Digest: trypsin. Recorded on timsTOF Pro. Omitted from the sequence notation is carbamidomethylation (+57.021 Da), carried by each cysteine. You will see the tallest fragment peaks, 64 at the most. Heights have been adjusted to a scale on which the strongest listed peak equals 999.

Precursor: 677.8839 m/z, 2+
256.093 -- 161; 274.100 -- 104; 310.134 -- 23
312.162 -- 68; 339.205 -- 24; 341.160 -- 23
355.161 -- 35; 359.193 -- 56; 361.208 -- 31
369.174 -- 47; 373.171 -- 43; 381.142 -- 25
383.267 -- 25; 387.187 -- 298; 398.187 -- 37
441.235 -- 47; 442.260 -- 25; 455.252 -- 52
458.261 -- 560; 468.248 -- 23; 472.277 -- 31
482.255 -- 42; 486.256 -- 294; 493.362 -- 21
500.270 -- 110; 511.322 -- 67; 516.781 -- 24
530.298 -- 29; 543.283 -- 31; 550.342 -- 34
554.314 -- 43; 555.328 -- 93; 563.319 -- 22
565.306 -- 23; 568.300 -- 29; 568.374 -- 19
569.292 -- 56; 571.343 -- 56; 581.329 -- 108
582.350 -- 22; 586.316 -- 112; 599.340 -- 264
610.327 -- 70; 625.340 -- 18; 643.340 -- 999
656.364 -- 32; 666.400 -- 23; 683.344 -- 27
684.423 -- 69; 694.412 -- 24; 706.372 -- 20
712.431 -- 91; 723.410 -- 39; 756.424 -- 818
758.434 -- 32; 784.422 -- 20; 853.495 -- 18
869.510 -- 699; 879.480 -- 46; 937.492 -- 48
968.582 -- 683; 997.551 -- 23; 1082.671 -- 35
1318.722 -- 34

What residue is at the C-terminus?
Lysine, symbol K.

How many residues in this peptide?
Peptide length = 13 residues.

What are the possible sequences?
GSEIVLIGQPDVK
Certainty: 0.99

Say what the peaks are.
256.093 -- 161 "b3-H2O"; 274.100 -- 104 "b3"; 310.134 -- 23 "?"
312.162 -- 68 "?"; 339.205 -- 24 "?"; 341.160 -- 23 "?"
355.161 -- 35 "?"; 359.193 -- 56 "a4"; 361.208 -- 31 "y3"
369.174 -- 47 "b4-H2O"; 373.171 -- 43 "?"; 381.142 -- 25 "?"
383.267 -- 25 "int VLIG"; 387.187 -- 298 "b4"; 398.187 -- 37 "?"
441.235 -- 47 "y4-NH3"; 442.260 -- 25 "?"; 455.252 -- 52 "?"
458.261 -- 560 "y4"; 468.248 -- 23 "b5-H2O"; 472.277 -- 31 "?"
482.255 -- 42 "?"; 486.256 -- 294 "b5"; 493.362 -- 21 "?"
500.270 -- 110 "?"; 511.322 -- 67 "?"; 516.781 -- 24 "?"
530.298 -- 29 "?"; 543.283 -- 31 "?"; 550.342 -- 34 "?"
554.314 -- 43 "?"; 555.328 -- 93 "?"; 563.319 -- 22 "?"
565.306 -- 23 "?"; 568.300 -- 29 "?"; 568.374 -- 19 "?"
569.292 -- 56 "y5-NH3"; 571.343 -- 56 "a6"; 581.329 -- 108 "b6-H2O"
582.350 -- 22 "?"; 586.316 -- 112 "y5"; 599.340 -- 264 "b6"
610.327 -- 70 "?"; 625.340 -- 18 "?"; 643.340 -- 999 "y6"
656.364 -- 32 "?"; 666.400 -- 23 "?"; 683.344 -- 27 "?"
684.423 -- 69 "?"; 694.412 -- 24 "b7-H2O"; 706.372 -- 20 "?"
712.431 -- 91 "b7"; 723.410 -- 39 "?"; 756.424 -- 818 "y7"
758.434 -- 32 "?"; 784.422 -- 20 "?"; 853.495 -- 18 "?"
869.510 -- 699 "y8"; 879.480 -- 46 "?"; 937.492 -- 48 "?"
968.582 -- 683 "y9"; 997.551 -- 23 "?"; 1082.671 -- 35 "?"
1318.722 -- 34 "?"